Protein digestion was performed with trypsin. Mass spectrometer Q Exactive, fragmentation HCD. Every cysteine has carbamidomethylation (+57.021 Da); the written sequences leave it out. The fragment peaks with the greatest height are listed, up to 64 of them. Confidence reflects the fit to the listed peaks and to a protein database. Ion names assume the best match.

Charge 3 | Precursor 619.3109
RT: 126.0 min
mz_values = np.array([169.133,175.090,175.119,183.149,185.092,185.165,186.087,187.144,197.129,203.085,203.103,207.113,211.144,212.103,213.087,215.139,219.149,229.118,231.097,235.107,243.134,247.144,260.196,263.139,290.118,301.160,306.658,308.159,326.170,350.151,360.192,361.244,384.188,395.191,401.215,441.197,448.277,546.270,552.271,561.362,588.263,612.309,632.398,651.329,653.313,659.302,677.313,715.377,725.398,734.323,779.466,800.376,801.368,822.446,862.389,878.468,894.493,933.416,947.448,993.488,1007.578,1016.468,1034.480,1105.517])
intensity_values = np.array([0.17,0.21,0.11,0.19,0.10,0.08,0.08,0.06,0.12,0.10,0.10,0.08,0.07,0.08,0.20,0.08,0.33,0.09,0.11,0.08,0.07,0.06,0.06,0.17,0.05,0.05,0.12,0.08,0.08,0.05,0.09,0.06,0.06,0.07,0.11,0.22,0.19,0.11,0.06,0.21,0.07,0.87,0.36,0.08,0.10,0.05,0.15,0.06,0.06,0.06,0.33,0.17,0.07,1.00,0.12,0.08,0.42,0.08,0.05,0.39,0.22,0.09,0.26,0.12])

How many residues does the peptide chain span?
16 residues in total.

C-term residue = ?
R (arginine).

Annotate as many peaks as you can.
175.119 is y1; 401.215 is y3; 612.309 is y5; 306.658 is y5 2+; 725.398 is y6; 822.446 is y7; 197.129 is b2; 360.192 is b3; 546.270 is b4; 677.313 is b5; 862.389 is b7; 1034.480 is b9; 384.188 is y3-NH3; 659.302 is b5-H2O; 1016.468 is b9-H2O; 169.133 is a2

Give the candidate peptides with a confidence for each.
PVYWMGQATPIPNPER, probability 0.99

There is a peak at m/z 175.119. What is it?
m/z 175.119 is due to y1, that is, the last residue (R), charge 1+.

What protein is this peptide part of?
Isocitrate dehydrogenase [NADP] (icd, O67480), residues 140 to 155.